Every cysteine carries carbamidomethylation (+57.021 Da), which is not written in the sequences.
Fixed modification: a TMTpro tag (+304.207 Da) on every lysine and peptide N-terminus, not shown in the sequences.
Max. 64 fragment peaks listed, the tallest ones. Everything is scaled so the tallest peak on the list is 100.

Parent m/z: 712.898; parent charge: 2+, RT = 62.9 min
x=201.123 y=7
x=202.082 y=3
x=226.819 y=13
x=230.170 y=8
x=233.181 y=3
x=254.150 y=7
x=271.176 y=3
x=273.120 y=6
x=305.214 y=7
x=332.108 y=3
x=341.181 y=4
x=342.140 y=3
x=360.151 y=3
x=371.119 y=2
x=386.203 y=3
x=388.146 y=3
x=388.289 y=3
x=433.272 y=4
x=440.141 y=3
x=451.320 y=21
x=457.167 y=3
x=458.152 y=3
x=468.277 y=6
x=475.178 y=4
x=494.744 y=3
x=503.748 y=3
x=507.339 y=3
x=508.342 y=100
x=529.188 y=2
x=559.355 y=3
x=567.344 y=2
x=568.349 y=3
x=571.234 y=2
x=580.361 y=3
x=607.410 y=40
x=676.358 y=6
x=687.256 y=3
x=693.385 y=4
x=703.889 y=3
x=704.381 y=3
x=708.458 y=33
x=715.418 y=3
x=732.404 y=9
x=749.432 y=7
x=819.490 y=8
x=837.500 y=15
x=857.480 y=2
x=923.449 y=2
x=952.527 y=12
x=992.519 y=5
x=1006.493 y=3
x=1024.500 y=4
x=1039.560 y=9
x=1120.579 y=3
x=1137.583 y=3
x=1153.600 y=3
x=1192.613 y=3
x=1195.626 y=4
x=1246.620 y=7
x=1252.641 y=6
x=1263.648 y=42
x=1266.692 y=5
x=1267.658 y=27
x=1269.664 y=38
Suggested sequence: QNEW(kyn)GTLLR
Certainty: weak
Observed mass: 1423.781 Da
Explained peaks:
mz,ion
271.18,y2-NH3
305.21,whole tag
433.27,b1
559.36,y5
676.36,b3
703.89,p-H2O²⁺
704.38,p-NH3²⁺
732.40,y6-NH3
749.43,y6
923.45,b5
992.52,y8
1006.49,b6-H2O
1024.50,b6
1137.58,b7

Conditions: Peptides were generated by digestion with trypsin. The mass spectrometer used for acquisition was Orbitrap Fusion Lumos.